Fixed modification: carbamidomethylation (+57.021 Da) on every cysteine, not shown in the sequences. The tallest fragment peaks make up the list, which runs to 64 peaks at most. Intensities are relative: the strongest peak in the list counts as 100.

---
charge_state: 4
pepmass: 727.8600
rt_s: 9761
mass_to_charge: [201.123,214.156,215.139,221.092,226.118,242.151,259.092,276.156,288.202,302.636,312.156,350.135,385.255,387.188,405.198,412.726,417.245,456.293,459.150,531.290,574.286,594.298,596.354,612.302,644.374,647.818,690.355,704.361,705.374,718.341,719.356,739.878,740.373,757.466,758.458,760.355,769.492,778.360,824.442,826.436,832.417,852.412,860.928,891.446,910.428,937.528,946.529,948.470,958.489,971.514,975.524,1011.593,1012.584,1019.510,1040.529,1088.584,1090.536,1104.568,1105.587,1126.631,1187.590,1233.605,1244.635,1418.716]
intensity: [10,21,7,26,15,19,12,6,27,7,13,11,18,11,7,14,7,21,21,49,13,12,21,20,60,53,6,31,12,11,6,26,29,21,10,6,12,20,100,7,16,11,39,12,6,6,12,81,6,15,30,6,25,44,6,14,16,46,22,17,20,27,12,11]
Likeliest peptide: AEHHGLAGHLAEALAGQGPAAGLEMLEEK picked at isotope +1
Confidence: 90%
Lower-ranked matches: none
Modified residues: none
Monoisotopic mass: 2906.4345 Da
Intensity explained: 39%
Protein match: Kinesin light chain 3 (KLC3, Q6P597)
Organism: Homo sapiens
Order not shown by the fragments: E2-G8, L10-E12, G16-Q17, E24-L26, E28-K29
Interpreted peaks: 226.12: internal GPA, 242.15: internal GLA, 276.16: y2+, 387.19: b8++, 405.20: y3+, 574.29: b18+++, 594.30: y11++, 612.30: b12++, 647.82: b13++, 704.36: b14++, 739.88: b15++, 760.36: y6-H2O+, 778.36: y6+, 832.42: b17++, 852.41: b18-NH3++, 860.93: b18++, 891.45: y7+, 910.43: b9+, 948.47: y8+, 1019.51: y9+, 1090.54: y10+, 1187.59: y11+, 1244.64: y12+, 1418.72: y28++

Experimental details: The analysed material came from Homo sapiens. Sample conditions: strain: OVISE; material: cultured cells; genotype: ARID1A mutant with tet-inducible wild-type ARID1A; treatment: doxycycline (ARID1A induction); dose: 1 µg/ml; time: 96 h; medium: RPMI 1640 with 10% fetal calf serum. Protein digestion was performed with trypsin. How were the ions fragmented? By HCD.